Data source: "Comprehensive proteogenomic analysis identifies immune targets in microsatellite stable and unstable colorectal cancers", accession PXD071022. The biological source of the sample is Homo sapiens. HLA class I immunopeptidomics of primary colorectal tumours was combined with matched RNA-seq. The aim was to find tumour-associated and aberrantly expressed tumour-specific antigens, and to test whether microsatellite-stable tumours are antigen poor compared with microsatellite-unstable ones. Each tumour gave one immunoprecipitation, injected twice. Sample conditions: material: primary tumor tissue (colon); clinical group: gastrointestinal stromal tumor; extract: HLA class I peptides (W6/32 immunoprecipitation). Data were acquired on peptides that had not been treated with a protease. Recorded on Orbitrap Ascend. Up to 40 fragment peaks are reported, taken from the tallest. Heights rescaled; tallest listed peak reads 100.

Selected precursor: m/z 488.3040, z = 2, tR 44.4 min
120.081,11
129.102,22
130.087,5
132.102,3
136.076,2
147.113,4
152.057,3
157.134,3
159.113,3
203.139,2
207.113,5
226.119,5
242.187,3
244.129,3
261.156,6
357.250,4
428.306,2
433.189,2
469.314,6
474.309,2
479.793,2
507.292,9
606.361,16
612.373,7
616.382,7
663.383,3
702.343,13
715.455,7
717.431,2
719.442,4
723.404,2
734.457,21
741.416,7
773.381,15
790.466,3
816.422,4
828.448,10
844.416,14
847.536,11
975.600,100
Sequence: GAIKVFVNK 0.99
Chemical formula: C46H78N12O11; Monoisotopic mass: 974.5913 Da; Intensity explained: 66%; Source protein: WD repeat-containing protein 44 (WDR44, Q5JSH3); Observed mass: 974.593 Da
Marked peaks: imm F = 120.08; y1-H2O = 129.10; y1-NH3 = 130.09; y1 = 147.11; y2-NH3 = 244.13; y2 = 261.16; b5 = 469.31; internal KVFV = 474.31; precursor-NH3++ = 479.79; y4 = 507.29; y5 = 606.36; b6 = 616.38; b7 = 715.46; y6-NH3 = 717.43; y6 = 734.46; y7 = 847.54; precursor = 975.60